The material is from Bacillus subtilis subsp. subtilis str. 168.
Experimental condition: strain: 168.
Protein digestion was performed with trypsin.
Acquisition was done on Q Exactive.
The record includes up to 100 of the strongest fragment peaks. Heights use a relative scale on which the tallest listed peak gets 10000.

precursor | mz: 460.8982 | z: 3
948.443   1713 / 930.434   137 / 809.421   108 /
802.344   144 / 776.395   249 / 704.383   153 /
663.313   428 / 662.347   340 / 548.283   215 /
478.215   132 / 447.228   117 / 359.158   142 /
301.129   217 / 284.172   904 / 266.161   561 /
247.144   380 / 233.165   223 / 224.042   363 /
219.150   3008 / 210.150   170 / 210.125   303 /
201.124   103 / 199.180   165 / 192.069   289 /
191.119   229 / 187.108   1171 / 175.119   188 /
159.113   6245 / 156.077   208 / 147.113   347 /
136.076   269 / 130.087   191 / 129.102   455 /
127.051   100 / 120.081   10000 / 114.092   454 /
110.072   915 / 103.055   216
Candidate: FVSVGDLDTYHK
Estimated probability: 0.99
Formula: C63H93N15O20; Theoretical neutral mass: 1379.6721 Da; Bond coverage: 7 of 11; Protein: 1-deoxy-D-xylulose 5-phosphate reductoisomerase (dxr, O31753); Residues the ladder does not order: F1-V2, S3-V4, G5-D6, T9-Y10
Annotated peaks: 110.072 -> H immonium; 120.081 -> F immonium; 129.102 -> y1-H2O; 130.087 -> y1-NH3; 136.076 -> Y immonium; 147.113 -> y1; 159.113 -> int(VS-CO); 187.108 -> int(VS); 219.150 -> a2; 247.144 -> b2; 266.161 -> y2-H2O; 284.172 -> y2; 301.129 -> int(YH); 359.158 -> int(SVGD); 548.283 -> y4; 663.313 -> y5; 776.395 -> y6; 930.434 -> y8-H2O; 948.443 -> y8